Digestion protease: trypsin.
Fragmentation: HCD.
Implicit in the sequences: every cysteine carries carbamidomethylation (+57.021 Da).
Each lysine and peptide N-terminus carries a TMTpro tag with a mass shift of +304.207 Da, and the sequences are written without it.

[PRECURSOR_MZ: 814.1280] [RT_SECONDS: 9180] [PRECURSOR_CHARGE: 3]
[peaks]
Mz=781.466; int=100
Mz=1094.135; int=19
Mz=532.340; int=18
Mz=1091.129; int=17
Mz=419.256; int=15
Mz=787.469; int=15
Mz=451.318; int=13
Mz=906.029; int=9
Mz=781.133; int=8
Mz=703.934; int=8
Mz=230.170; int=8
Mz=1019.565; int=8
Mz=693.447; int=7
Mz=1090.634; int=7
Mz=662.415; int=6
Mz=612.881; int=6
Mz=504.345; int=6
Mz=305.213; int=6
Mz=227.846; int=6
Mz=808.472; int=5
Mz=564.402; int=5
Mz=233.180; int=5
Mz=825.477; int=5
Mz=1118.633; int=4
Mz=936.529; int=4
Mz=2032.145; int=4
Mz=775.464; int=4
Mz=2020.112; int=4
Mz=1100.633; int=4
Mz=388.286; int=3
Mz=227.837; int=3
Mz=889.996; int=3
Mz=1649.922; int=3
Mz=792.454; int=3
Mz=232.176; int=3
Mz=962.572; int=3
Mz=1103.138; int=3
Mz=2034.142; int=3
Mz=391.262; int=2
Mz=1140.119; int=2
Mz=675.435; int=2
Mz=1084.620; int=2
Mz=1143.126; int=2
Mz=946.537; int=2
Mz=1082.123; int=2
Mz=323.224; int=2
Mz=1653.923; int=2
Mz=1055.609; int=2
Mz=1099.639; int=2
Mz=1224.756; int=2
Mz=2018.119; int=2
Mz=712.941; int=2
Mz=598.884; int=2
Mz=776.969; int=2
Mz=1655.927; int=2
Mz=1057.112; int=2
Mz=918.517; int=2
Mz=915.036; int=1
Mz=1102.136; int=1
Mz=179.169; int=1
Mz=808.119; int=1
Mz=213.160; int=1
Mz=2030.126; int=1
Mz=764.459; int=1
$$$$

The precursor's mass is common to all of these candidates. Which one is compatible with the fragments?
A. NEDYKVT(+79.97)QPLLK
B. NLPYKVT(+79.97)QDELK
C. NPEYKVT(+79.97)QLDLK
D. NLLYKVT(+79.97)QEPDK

B.

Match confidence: 0.99
What each peak is:
- y1+, 451.318
- y2+, 564.402
- y3+, 693.447
- y4+, 808.472
- y5+, 936.529
- b1+, 419.256
- b2+, 532.340
- b4+, 792.454
- b5+, 1224.756
- b5++, 612.881
- b6++, 662.415
- y3-H2O+, 675.435
- y5-H2O+, 918.517
- y6-H3PO4+, 1019.565
- y7-H3PO4+, 1118.633
- y10-H3PO4++, 906.029
- y11-H3PO4++, 962.572
- b7-H3PO4++, 703.934
- b9-H3PO4++, 825.477
- b10-H3PO4++, 889.996
- b11-H3PO4++, 946.537
- a1+, 391.262
- a2+, 504.345
- a4+, 764.459
- p-H3PO4+++, 781.466
- p-H2O+++, 808.119
- tag ion, 305.213